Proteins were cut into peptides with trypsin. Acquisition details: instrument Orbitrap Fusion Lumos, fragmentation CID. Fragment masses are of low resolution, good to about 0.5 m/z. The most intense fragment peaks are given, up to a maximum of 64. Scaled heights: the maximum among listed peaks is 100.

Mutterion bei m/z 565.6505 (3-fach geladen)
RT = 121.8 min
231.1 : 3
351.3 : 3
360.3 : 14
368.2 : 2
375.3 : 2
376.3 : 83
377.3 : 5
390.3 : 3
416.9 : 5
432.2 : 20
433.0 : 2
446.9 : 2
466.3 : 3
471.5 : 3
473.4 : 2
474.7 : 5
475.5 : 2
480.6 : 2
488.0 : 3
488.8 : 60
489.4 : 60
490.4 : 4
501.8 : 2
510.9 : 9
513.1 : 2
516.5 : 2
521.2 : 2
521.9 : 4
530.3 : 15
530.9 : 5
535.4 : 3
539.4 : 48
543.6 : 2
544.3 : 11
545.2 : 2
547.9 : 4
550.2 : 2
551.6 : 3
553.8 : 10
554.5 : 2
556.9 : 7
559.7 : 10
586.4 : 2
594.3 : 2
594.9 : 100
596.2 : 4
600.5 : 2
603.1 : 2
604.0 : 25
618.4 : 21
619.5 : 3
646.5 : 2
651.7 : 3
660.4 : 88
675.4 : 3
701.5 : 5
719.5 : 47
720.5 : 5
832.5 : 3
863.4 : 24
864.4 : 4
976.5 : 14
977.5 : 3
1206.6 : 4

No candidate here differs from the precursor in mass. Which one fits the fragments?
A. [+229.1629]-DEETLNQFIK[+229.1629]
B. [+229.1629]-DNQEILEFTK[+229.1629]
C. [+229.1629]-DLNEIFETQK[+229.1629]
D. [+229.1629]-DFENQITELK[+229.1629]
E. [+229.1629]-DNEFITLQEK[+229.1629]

D; [+229.1629]-DFENQITELK[+229.1629]. For the b and y ions, the match counts are 6 for A, 6 for B, 5 for C, 12 for D and 5 for E.

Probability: 99%
Interpreted peaks: 360.3 y4++ | 376.3 y1 | 377.3 y1 iso1 | 416.9 y5++ | 432.2 b5++ | 471.5 y2-H2O | 488.8 b6++ | 489.4 y2 | 490.4 y2 iso1 | 530.3 b7-H2O++ | 539.4 b7++ | 559.7 p-H2O+++ | 594.9 b8-H2O++ | 600.5 y3-H2O | 604.0 b8++ | 618.4 y3 | 619.5 y3 iso1 | 660.4 b9++ | 701.5 y4-H2O | 719.5 y4 | 720.5 y4 iso1 | 832.5 y5 | 863.4 b5 | 864.4 b5 iso1 | 976.5 b6 | 977.5 b6 iso1 | 1206.6 b8